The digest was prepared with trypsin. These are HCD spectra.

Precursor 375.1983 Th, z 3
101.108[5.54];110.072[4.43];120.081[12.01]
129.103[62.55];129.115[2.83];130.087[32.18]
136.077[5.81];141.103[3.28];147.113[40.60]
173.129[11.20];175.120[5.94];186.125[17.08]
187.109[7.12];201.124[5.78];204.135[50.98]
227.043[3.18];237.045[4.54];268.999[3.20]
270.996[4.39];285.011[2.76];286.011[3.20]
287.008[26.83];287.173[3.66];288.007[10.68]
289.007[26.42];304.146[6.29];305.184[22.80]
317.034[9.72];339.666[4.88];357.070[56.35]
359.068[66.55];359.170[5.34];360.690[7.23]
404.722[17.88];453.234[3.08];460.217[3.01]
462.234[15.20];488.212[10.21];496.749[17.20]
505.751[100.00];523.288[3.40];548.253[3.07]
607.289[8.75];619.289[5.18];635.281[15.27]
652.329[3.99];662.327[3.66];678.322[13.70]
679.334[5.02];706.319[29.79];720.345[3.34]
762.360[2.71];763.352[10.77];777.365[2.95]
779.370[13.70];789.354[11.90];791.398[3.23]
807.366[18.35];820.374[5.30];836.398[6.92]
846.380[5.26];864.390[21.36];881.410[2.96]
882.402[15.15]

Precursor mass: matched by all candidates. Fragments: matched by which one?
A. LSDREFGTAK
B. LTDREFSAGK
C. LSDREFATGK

Option: C; peptide: LSDREFATGK. b and y ions matched: 7 for A, 3 for B and 9 for C.

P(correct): 99%
Ions assigned: y9²⁺ = 505.751, y1-H2O = 129.103, y2 = 204.135, y1 = 147.113, y1-NH3 = 130.087, y3 = 305.184, y7²⁺ = 404.722, y9-H2O²⁺ = 496.749, y2-H2O = 186.125, y8²⁺ = 462.234, imm. F = 120.081, a2 = 173.129, internal-SDRE = 488.212, y2-NH3 = 187.109, b2 = 201.124, imm. K = 101.108, internal-SDR = 359.170, y6 = 652.329, y3-H2O = 287.173, y5 = 523.288, internal-DREF = 548.253, imm. R = 129.115